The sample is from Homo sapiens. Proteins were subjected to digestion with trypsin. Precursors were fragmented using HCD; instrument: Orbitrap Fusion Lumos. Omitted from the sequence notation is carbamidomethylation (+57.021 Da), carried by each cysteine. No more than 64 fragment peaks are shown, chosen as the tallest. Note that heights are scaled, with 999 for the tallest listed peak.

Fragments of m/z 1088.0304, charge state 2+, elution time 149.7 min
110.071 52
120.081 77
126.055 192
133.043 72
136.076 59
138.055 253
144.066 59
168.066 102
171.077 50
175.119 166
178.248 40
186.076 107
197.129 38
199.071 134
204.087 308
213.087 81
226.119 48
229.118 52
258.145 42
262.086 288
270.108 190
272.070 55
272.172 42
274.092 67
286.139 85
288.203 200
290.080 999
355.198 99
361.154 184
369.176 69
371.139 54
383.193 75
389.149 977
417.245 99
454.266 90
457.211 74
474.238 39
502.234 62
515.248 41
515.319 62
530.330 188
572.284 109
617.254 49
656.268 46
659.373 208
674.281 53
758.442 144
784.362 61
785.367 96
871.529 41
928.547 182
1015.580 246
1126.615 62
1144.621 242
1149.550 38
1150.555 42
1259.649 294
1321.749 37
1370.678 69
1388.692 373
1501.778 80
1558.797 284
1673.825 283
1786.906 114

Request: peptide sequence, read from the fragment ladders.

Charge 2+ and m/z 1088.0304 put the neutral mass of the precursor at 2174.046 Da.

y series | from C-terminus | start H2O + H+ (19.018):
y1 175.119: +156.101 = R
y2 288.203: +113.084 = L/I
y3 417.245: +129.042 = E
y4 530.330: +113.085 = L/I
y5 659.373: +129.043 = E
y6 758.442: +99.069 = V
y7 871.529: +113.087 = L/I
y8 928.547: +57.018 = G
y9 1015.580: +87.033 = S
y10 1144.621: +129.041 = E
y11 1259.649: +115.028 = D
y12 1388.692: +129.043 = E
y13 1501.778: +113.086 = L/I
y14 1558.797: +57.019 = G
y15 1673.825: +115.028 = D
y16 1786.906: +113.081 = L/I
What is left from the last y ion to MH+: 388.15 = residues left unassigned

The b ions, taken from the N-terminus, build up from a proton (1.007):
b2 290.080: +289.073 = a gap that fits C(+57.02) + E (order open)
b3 389.149: +99.069 = V
b4 502.234: +113.085 = L/I
b5 617.254: +115.020 = D
b6 674.281: +57.027 = G

Together the steps give <289.073>VLDGLEDESGLVELELR, with each open stretch written as its mass. I and L are not distinguished.

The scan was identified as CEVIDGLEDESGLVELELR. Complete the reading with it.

289.073 Da is C[Carbamidomethyl]E, whose residues add up to 289.073.
The whole peptide comes to 2174.041 Da, against 2174.046 measured.

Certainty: 99%
Assigned peaks:
| m/z | ion |
|---|---|
| 133.043 | a1 |
| 175.119 | y1 |
| 229.118 | EV internal |
| 258.145 | SGL internal |
| 262.086 | a2 |
| 272.070 | b2-H2O |
| 286.139 | IDG internal |
| 288.203 | y2 |
| 290.080 | b2 |
| 361.154 | a3 |
| 371.139 | b3-H2O |
| 389.149 | b3 |
| 417.245 | y3 |
| 474.238 | a4 |
| 502.234 | b4 |
| 530.330 | y4 |
| 617.254 | b5 |
| 656.268 | b6-H2O |
| 659.373 | y5 |
| 674.281 | b6 |
| 758.442 | y6 |
| 871.529 | y7 |
| 928.547 | y8 |
| 1015.580 | y9 |
| 1126.615 | y10-H2O |
| 1144.621 | y10 |
| 1259.649 | y11 |
| 1370.678 | y12-H2O |
| 1388.692 | y12 |
| 1501.778 | y13 |
| 1558.797 | y14 |
| 1673.825 | y15 |
| 1786.906 | y16 |